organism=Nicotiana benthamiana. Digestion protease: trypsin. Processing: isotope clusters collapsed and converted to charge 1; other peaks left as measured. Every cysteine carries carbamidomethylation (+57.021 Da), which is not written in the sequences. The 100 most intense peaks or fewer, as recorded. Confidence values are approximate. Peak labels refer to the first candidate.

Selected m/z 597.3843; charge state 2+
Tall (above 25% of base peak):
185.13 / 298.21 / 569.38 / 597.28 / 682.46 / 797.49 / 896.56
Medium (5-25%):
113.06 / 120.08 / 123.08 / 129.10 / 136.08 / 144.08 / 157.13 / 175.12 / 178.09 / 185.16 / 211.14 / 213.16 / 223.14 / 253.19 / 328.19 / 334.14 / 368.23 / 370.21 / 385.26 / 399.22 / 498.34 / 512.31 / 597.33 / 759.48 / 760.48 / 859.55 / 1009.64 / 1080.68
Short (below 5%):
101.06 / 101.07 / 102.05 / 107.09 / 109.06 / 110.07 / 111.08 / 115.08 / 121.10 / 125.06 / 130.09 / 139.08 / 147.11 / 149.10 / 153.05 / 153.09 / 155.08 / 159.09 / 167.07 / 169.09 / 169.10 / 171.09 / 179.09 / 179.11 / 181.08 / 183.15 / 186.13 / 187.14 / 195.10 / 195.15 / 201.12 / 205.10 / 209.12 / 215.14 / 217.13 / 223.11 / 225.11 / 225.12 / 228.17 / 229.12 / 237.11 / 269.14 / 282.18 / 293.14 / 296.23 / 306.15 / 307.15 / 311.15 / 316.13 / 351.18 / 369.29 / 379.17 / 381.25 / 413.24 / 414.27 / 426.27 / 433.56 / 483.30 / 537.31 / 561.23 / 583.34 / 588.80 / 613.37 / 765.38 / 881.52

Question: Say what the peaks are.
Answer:
- y1, 175.12
- y3, 385.26
- y4, 498.34
- y5, 569.38
- y6, 682.46
- y7, 797.49
- y8, 896.56
- y9, 1009.64
- y10, 1080.68
- b2, 185.13
- b3, 298.21
- b5, 512.31
- y3-NH3, 368.23
- a2, 157.13
- internal LP-CO, 183.15
- internal IV-CO, 185.16
- internal DL-CO, 201.12
- internal LP, 211.14
- internal IV, 213.16
- internal DL, 229.12
- internal ALP, 282.18
- internal IVD, 328.19
- internal AIVD, 399.22
- internal DLAL, 413.24
- b2 isotope, 186.13

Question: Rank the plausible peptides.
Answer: LAIVDLALPIR
Match confidence: 0.99

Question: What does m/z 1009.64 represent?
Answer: That peak, m/z 1009.64, is y9: the last 9 residues (IVDLALPIR), charge 1+.

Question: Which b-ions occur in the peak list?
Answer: b2, b3 and b5.